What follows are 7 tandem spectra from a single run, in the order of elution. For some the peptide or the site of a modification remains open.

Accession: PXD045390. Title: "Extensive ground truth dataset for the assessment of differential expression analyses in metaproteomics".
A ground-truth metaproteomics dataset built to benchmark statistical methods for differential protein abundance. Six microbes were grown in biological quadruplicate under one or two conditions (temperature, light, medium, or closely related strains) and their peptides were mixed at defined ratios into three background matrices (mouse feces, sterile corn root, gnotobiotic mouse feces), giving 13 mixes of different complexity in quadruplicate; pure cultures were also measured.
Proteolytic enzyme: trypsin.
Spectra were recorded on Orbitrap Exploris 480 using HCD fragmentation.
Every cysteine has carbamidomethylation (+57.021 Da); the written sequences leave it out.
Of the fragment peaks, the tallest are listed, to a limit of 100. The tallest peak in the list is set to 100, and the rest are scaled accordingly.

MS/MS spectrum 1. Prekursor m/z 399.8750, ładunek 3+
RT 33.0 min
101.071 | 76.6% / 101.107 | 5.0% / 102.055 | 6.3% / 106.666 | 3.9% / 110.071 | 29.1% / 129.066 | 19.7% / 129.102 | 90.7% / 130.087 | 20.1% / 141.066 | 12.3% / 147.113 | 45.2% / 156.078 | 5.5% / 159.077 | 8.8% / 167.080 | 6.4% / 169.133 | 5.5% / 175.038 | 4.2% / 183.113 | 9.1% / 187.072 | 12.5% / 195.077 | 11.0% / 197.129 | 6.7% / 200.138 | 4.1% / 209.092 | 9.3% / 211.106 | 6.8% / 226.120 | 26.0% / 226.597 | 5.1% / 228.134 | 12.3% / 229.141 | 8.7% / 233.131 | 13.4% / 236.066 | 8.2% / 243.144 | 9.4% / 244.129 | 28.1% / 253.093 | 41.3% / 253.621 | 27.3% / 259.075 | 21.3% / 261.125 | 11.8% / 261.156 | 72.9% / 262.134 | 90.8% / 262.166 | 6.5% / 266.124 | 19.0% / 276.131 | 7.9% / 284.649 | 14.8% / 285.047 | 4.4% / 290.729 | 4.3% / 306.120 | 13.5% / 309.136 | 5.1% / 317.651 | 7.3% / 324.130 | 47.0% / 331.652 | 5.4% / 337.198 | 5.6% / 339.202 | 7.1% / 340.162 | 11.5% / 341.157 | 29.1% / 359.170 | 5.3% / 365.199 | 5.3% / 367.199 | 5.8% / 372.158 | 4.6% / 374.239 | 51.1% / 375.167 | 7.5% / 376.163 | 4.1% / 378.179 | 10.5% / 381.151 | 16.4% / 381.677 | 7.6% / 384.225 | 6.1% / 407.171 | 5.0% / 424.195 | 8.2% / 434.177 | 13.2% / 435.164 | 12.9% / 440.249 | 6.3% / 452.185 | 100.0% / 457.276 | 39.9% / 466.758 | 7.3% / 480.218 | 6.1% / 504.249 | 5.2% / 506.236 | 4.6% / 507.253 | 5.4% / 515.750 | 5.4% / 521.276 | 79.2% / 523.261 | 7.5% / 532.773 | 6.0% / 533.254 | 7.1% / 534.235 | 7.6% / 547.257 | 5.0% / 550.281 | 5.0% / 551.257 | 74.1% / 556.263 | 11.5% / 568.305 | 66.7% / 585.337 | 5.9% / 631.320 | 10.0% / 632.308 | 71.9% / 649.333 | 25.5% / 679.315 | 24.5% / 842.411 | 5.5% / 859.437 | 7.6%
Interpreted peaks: no ion series assigned
Proposed peptide: unidentified

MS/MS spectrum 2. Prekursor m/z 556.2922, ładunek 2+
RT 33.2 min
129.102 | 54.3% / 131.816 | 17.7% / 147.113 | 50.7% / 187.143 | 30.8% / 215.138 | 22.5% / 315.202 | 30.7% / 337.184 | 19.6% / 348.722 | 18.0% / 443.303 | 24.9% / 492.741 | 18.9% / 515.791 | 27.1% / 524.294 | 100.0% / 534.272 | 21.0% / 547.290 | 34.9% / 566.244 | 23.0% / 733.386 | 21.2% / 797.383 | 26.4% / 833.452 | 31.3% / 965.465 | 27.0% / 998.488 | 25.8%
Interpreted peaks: no ion series assigned
Proposed peptide: unknown

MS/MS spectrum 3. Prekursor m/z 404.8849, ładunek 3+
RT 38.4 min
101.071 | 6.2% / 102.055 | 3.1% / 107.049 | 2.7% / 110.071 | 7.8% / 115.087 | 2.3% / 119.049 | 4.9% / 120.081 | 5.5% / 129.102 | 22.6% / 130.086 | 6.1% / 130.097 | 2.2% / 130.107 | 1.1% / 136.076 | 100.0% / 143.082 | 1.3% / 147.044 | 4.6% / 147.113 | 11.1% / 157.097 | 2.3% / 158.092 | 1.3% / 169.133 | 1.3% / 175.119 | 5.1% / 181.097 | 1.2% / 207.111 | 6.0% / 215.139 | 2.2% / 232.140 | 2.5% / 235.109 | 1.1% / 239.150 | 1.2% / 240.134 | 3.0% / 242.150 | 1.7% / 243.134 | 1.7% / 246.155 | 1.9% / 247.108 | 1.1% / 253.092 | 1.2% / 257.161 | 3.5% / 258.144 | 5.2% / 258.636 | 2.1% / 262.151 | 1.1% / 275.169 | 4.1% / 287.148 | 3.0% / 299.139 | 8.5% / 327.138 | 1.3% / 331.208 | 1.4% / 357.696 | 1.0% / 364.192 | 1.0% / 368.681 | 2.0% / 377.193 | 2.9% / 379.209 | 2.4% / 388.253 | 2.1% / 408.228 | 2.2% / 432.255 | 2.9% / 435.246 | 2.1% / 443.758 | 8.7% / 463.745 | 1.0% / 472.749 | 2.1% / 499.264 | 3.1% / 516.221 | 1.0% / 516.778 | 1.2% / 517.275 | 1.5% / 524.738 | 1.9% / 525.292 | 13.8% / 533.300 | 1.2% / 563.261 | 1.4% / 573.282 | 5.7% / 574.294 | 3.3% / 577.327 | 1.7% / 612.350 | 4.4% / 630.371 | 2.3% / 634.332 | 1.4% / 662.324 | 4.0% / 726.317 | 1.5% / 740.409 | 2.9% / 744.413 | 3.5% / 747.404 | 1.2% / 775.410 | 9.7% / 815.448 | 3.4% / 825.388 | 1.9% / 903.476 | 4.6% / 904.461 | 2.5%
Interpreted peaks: 147.113 y1 +K, 275.169 y2 +Q, 388.253 y3 +I, 443.758 y7²⁺, 525.292 y8²⁺ +Y, 327.138 b2 +YY, 299.139 b4²⁺ +NR, 726.317 b5 +E, 825.388 b6 +V, 129.102 y1-H2O, 130.086 y1-NH3, 257.161 y2-H2O, 258.144 y2-NH3, 435.246 y7-NH3²⁺, 516.778 y8-NH3²⁺, 242.150 int(IQ), 499.264 int(NREV), 101.071 immonium Q, 102.055 immonium E, 136.076 immonium Y, 130.107 y1-H2O M+1, 517.275 y8-NH3²⁺ M+1
Proposed peptide: YYNREVIQK
Estimated confidence: 98%
Theoretical neutral mass: 1211.6299 Da

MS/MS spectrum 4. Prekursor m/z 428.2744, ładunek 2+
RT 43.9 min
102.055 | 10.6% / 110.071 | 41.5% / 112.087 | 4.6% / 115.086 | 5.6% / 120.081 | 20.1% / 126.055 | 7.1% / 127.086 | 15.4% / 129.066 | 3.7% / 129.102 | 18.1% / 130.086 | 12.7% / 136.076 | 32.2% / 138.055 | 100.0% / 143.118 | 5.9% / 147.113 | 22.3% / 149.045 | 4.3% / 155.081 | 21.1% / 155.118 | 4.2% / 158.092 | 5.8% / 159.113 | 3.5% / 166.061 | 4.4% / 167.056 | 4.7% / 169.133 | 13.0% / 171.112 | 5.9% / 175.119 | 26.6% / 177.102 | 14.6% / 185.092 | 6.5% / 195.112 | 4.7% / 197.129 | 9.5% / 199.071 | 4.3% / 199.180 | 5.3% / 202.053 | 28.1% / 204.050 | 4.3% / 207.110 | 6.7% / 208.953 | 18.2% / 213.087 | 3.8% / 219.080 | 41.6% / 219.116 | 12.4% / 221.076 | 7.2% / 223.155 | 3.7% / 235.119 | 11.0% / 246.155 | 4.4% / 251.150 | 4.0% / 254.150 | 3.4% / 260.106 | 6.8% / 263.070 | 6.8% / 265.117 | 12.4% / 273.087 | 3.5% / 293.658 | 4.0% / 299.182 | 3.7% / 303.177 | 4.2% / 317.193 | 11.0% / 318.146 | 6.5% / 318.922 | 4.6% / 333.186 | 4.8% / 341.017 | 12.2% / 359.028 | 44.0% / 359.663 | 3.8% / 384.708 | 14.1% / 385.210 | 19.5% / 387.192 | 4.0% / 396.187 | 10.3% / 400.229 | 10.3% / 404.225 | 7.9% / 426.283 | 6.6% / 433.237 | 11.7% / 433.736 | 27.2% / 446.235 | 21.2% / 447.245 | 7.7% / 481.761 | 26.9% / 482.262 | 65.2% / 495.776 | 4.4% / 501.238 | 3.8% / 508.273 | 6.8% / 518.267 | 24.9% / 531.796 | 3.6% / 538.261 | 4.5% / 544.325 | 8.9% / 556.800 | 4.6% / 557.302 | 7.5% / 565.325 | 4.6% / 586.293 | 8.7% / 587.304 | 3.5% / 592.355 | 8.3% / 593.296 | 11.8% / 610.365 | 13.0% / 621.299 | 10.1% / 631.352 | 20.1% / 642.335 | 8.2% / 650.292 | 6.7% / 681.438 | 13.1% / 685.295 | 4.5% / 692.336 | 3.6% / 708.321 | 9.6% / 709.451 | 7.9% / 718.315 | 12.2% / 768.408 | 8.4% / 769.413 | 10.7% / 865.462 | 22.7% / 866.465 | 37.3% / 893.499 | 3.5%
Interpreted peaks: no ion series assigned
Proposed peptide: unidentified
Several fragments fit a peptide of similar m/z: AM(ox)VPPHINAGTR [z=3] - 175.119 y1, 219.080 b2, 318.146 b3, 333.186 y3, 404.225 y4, 518.267 y5, 631.352 y6, 768.408 y7, 865.462 y8

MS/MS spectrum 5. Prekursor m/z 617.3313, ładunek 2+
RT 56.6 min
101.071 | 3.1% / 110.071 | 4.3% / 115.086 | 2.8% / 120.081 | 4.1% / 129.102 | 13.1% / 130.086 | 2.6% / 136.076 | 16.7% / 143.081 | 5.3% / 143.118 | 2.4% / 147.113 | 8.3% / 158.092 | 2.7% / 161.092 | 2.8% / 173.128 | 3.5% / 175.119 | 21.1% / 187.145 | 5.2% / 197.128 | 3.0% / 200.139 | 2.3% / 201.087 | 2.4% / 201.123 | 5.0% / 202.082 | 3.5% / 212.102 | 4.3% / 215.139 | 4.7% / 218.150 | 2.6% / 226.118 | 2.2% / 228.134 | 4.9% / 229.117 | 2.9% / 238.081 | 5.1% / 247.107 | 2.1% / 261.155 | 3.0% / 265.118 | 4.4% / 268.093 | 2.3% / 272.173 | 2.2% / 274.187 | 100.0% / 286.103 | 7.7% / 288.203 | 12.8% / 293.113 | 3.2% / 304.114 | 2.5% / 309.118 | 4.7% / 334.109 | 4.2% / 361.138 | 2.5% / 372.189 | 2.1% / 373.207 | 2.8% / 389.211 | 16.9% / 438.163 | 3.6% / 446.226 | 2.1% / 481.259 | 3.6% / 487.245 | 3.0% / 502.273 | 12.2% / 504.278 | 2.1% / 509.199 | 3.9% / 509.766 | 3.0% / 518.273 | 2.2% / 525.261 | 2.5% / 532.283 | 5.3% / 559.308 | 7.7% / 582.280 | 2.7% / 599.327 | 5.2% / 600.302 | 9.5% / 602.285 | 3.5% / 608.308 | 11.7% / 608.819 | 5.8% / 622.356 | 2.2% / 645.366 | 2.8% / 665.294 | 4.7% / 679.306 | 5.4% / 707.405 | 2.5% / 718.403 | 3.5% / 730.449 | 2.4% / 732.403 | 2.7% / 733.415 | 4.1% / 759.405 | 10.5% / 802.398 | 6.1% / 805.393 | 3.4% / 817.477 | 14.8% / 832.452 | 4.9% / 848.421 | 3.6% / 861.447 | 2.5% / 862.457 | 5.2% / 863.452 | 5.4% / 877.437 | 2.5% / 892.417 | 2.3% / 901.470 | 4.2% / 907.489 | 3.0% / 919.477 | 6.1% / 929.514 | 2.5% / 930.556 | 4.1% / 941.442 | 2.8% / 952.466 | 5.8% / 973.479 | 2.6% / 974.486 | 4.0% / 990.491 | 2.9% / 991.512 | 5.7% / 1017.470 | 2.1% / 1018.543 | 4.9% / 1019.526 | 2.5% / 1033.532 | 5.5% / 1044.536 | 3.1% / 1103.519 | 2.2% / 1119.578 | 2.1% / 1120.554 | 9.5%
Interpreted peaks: 175.119 y1 +R, 288.203 y2 +L, 504.278 y4 +DT, 718.403 y6 +TL, 832.452 y7 +N, 919.477 y8 +S, 1033.532 y9 +N, 1120.554 y10 +S, 201.123 b2 +IS, 158.092 y1-NH3, 487.245 y4-NH3, 901.470 y8-H2O, 1103.519 y10-NH3, 173.128 a2, 608.819 p-NH3²⁺
Proposed peptide: ISNSNTLDTLR
Estimated confidence: 90%
Theoretical neutral mass: 1232.6361 Da

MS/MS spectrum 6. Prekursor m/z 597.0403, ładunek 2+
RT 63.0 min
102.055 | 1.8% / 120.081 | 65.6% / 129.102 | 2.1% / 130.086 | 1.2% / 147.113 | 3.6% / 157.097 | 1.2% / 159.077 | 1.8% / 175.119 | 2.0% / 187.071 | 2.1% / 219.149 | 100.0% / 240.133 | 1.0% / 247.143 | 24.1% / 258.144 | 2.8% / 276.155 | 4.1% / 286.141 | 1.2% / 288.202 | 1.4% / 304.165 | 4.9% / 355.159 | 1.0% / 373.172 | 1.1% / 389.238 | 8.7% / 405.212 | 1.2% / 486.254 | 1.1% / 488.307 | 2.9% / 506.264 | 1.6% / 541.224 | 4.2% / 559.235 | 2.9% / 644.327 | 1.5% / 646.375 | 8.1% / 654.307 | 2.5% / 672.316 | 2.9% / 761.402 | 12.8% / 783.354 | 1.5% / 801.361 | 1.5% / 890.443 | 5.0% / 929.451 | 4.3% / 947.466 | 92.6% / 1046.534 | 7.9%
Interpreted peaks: no ion series assigned
Proposed peptide: no confident match
Several fragments fit a peptide of similar m/z: FVGEDGTVIEK [z=2] - 147.113 y1, 247.143 b2, 276.155 y2, 304.165 b3, 389.238 y3, 488.307 y4, 646.375 y6, 761.402 y7, 890.443 y8, 947.466 y9, 1046.534 y10

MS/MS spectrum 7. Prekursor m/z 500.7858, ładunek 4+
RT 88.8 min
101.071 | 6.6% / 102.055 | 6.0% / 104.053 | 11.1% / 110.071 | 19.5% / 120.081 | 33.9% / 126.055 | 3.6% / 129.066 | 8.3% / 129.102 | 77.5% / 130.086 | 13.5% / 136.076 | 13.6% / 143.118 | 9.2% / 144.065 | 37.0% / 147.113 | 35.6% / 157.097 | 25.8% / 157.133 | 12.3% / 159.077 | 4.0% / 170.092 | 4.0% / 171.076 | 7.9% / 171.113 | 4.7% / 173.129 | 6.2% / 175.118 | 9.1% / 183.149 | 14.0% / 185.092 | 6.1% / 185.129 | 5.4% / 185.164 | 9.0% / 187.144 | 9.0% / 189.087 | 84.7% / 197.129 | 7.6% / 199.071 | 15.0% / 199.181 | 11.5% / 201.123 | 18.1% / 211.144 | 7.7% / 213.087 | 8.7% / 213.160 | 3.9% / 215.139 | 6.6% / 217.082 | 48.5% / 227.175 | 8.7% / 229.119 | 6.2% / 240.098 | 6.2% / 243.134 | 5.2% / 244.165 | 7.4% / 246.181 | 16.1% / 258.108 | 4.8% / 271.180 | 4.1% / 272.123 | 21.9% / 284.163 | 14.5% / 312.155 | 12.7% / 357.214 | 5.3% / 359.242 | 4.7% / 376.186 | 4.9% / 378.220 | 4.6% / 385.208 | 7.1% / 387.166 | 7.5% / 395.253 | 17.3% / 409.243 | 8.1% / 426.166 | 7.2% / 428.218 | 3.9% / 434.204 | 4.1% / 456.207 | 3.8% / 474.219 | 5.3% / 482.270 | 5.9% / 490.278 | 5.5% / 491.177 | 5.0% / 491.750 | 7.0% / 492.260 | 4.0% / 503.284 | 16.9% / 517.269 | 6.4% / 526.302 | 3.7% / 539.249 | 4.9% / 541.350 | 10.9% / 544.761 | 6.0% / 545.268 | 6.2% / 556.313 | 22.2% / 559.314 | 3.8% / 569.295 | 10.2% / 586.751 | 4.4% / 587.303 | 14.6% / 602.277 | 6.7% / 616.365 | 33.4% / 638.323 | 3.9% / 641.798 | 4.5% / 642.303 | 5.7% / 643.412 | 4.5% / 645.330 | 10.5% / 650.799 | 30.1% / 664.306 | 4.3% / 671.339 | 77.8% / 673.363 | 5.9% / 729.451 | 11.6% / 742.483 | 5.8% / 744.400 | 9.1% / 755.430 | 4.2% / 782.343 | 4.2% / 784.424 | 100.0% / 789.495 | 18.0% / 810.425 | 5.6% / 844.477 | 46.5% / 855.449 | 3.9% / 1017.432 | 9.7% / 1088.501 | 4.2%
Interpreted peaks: no ion series assigned
Proposed peptide: unknown
Several fragments fit a peptide of similar m/z: GVDILADAVK [z=2] - 147.113 y1, 157.097 b2, 246.181 y2, 272.123 b3, 385.208 b4, 503.284 y5, 616.365 y6, 729.451 y7, 844.477 y8